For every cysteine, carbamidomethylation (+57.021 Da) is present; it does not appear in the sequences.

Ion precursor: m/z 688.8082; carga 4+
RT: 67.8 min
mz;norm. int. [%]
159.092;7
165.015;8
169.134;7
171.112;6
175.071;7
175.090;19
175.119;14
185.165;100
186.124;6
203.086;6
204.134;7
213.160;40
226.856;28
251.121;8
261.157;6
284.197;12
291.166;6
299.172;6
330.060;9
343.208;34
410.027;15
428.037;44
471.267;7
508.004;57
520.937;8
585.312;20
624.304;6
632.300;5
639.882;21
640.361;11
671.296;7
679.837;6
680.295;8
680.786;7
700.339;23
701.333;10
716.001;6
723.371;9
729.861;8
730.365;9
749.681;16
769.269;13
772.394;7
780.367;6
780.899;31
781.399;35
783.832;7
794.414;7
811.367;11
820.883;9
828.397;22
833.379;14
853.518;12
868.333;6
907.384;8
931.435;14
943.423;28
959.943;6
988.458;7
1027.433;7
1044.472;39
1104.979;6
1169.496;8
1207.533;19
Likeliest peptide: unknown

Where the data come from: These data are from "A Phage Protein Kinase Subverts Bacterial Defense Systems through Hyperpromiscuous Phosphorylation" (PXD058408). The sample derives from Escherichia coli. The study asks how the T7 phage kinase (T7K, gene 0.7) counteracts bacterial defences, using phosphoproteomics of E. coli infected with wild-type T7 and kinase mutants, other phages, or carrying defence systems. The design includes uninfected controls, kinase knockout and catalytic-dead T7 mutants, time courses, and three biological replicates per infection state. Digestion was done with trypsin. The data were collected using HCD fragmentation.